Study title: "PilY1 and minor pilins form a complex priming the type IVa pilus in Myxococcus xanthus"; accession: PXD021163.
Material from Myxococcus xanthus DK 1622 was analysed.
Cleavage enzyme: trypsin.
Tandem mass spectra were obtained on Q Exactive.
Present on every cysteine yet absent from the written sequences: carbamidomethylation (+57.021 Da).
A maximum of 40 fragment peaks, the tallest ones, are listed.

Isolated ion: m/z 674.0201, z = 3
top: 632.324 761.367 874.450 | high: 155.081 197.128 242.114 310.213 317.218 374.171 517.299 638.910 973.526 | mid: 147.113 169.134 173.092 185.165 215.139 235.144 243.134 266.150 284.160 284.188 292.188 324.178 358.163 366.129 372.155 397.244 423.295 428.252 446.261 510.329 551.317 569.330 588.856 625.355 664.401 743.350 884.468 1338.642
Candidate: ATSPVLLSDYVLEDAEGLK [confident]
Modified residues: none | Calculated mass: 2019.0412 Da | Cleavages seen: 12 of 18 | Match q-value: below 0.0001 | Source protein: Lipoprotein (MXAN_5297, Q1D1M5) | Position in protein: 164-182 | Organism: Myxococcus xanthus | Order not fixed by the main ion series: A1-T2, S3-L6, S8-D9, G17-L18
Peaks accounted for: 147.113 is y1 | 155.081 is b2-18 | 169.134 is internal-PV-28 | 173.092 is b2 | 197.128 is internal-PV | 215.139 is internal-LE-28 | 242.114 is b3-18 | 243.134 is internal-LE | 266.150 is internal-SPV-18 | 284.160 is internal-SPV | 310.213 is internal-PVL | 317.218 is y3 | 358.163 is internal-LED | 366.129 is internal-SDY | 397.244 is internal-SPVL | 423.295 is internal-PVLL | 428.252 is y4-18 | 446.261 is y4 | 510.329 is internal-PVLLS | 517.299 is y5 | 551.317 is b6-18 | 569.330 is b6 | 625.355 is internal-PVLLSD | 632.324 is y6 | 664.401 is b7-18 | 743.350 is y7-18 | 761.367 is y7 | 874.450 is y8 | 884.468 is b9 | 973.526 is y9 | 1338.642 is y12